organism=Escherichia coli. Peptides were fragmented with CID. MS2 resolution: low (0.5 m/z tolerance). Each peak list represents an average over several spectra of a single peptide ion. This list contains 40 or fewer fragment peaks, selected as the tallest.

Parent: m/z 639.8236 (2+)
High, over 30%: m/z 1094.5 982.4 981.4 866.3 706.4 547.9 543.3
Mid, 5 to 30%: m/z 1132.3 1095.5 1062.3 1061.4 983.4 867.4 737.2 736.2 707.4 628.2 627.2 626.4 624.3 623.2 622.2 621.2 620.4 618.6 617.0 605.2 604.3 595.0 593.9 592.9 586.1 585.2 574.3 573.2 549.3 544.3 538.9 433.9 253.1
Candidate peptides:
1. ALIDC(cam)YPDIAK - 0.99
Modified residues: carbamidomethylation on C5
Calculated mass: 1277.6326 Da
Intensity explained: 69%
Protein match: 1,6-anhydro-N-acetylmuramyl-L-alanine amidase AmpD (ampD, P13016)
Location: 139-149
Species: Escherichia coli
Explained peaks: [(543.3, "y5"), (706.4, "y6"), (866.3, "y7"), (433.9, "y7^2+"), (981.4, "y8"), (1094.5, "y9"), (547.9, "y9^2+"), (604.3, "y10^2+"), (573.2, "b5"), (736.2, "b6"), (1061.4, "b9"), (1132.3, "b10"), (538.9, "y9-H2O^2+"), (544.3, "y5 iso1"), (707.4, "y6 iso1"), (737.2, "b6 iso1"), (867.4, "y7 iso1"), (982.4, "y8 iso1"), (1062.3, "b9 iso1"), (1095.5, "y9 iso1")]